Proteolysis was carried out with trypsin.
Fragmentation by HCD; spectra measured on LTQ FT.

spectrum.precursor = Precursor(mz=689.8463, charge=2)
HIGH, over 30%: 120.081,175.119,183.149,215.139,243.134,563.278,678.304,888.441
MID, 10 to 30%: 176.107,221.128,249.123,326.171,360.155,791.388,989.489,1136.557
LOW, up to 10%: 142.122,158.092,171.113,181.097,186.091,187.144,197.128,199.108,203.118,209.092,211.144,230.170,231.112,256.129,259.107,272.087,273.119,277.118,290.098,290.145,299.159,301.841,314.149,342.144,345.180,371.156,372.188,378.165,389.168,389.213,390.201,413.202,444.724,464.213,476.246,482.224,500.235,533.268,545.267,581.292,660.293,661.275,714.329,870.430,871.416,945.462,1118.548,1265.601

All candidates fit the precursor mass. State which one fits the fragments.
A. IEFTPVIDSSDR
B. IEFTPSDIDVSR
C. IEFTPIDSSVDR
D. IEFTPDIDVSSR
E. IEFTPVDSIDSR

(C)
b and y ions matched: 11 for A, 10 for B, 14 for C, 10 for D and 9 for E.

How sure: almost certain
Ion assignments: Imm-F = 120.081; y1-NH3 = 158.092; internal-TP-CO = 171.113; y1 = 175.119; internal-TP-H2O = 181.097; internal-PI-CO = 183.149; internal-TP = 199.108; internal-PI = 211.144; a2 = 215.139; internal-FT-CO = 221.128; internal-FT-H2O = 231.112; b2 = 243.134; internal-FT = 249.123; internal-EF-H2O = 259.107; internal-DSS-H2O = 272.087; y2-NH3 = 273.119; internal-EF = 277.118; internal-DSS = 290.098; y2 = 290.145; internal-PID = 326.171; internal-EFT-H2O = 360.155; b3-H2O = 372.188; internal-EFT = 378.165; internal-DSSV = 389.168; y3 = 389.213; b3 = 390.201; internal-PIDS = 413.202; y8 2+ = 444.724; y4 = 476.246; internal-PIDSS = 500.235; y5-H2O = 545.267; y5 = 563.278; y6-H2O = 660.293; y6-NH3 = 661.275; y6 = 678.304; y7 = 791.388; y8-H2O = 870.430; y8-NH3 = 871.416; y8 = 888.441; y9 = 989.489; y10-H2O = 1118.548; y10 = 1136.557; y11 = 1265.601